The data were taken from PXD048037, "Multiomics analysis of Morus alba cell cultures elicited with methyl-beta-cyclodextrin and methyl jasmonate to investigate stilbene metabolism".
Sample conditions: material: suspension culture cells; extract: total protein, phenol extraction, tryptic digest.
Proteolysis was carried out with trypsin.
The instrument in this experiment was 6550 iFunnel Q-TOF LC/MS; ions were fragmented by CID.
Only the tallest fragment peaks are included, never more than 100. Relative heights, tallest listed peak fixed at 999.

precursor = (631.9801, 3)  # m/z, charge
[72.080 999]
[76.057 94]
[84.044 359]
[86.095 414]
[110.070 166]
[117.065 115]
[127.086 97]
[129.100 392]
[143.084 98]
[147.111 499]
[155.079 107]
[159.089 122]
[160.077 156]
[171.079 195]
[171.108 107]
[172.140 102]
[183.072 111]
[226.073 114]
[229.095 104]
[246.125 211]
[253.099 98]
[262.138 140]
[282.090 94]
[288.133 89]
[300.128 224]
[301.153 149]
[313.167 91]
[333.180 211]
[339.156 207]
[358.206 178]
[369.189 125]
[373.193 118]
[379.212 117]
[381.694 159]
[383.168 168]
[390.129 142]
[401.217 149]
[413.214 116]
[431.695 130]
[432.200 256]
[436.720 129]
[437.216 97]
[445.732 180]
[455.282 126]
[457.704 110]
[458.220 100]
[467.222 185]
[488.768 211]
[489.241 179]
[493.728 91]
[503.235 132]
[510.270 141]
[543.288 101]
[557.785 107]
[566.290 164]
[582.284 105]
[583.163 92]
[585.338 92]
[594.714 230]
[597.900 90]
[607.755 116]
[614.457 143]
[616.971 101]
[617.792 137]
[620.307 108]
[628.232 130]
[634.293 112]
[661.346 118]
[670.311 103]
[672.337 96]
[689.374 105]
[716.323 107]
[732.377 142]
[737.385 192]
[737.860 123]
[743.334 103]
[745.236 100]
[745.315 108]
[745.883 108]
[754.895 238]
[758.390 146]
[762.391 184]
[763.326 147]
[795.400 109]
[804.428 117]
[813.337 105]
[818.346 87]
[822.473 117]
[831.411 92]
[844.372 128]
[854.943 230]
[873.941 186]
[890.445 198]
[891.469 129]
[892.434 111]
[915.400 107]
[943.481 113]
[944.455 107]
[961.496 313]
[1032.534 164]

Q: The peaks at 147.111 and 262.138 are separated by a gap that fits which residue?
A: Spacing 115.027 -> aspartate (D), residue mass 115.027.

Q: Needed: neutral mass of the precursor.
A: Taking the proton mass 1.00728 off the m/z and then multiplying by 3 gives 1892.918 Da.

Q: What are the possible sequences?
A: ESGSTMAVVAAQTQSIADK
P(correct): 99%

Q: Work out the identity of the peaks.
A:
  147.111 y1
  262.138 y2
  333.180 y3
  661.346 y6
  762.391 y7
  381.694 y7(2+)
  890.445 y8
  445.732 y8(2+)
  961.496 y9
  1032.534 y10
  566.290 y11(2+)
  763.326 b8
  129.100 y1-H2O
  373.193 y7-NH3(2+)
  436.720 y8-H2O(2+)
  437.216 y8-NH3(2+)
  943.481 y9-H2O
  944.455 y9-NH3
  557.785 y11-NH3(2+)
  758.390 y15-H2O(2+)
  873.941 y18-H2O(2+)
  745.315 b8-H2O
  844.372 b9-H2O
  401.217 internal MAVV
  72.080 imm V
  84.044 imm E-H2O
  86.095 imm L/I

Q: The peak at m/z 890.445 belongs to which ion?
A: That peak, m/z 890.445, is y8: the last 8 residues (QTQSIADK), charge 1+.